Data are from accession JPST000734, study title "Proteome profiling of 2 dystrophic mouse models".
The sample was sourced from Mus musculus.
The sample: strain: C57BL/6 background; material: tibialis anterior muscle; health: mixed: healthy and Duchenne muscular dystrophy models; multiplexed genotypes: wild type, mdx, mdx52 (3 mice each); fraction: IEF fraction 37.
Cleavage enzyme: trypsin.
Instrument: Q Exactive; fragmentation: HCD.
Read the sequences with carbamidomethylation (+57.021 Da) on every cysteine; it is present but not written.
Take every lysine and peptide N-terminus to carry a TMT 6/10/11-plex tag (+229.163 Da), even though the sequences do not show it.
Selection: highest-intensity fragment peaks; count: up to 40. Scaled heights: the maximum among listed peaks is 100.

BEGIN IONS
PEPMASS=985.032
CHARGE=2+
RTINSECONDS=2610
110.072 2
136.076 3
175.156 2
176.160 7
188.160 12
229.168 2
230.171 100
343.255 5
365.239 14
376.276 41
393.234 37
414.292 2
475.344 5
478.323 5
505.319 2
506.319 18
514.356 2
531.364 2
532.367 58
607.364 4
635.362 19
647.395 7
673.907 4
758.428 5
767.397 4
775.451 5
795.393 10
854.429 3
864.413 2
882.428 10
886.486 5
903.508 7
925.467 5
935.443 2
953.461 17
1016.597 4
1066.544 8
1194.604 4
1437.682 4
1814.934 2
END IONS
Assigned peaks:
| m/z | ion |
|---|---|
| 376.276 | y1+ +K |
| 475.344 | y2+ +V |
| 532.367 | y3+ +G |
| 647.395 | y4+ +D |
| 775.451 | y5+ +Q |
| 903.508 | y6+ +Q |
| 1016.597 | y7+ +L |
| 393.234 | b1+ +Y |
| 506.319 | b2+ +L |
| 635.362 | b3+ +E |
| 795.393 | b4+ +C |
| 882.428 | b5+ +S |
| 953.461 | b6+ +A |
| 1066.544 | b7+ +L |
| 1194.604 | b8+ +Q |
| 1437.682 | b10+ +QD |
| 514.356 | y3-H2O+ |
| 758.428 | y5-NH3+ |
| 886.486 | y6-NH3+ |
| 864.413 | b5-H2O+ |
| 935.443 | b6-H2O+ |
| 365.239 | a1+ |
| 478.323 | a2+ |
| 607.364 | a3+ |
| 767.397 | a4+ |
| 854.429 | a5+ |
| 925.467 | a6+ |
| 136.076 | immonium Y |
| 230.171 | whole tag |
Call: YLECSALQQDGVK [high, 99%]
Calculated monoisotopic mass: 1968.0392 Da | Matched intensity: 91% | Bonds covered: 12 of 12 | Stretches of unproven order: none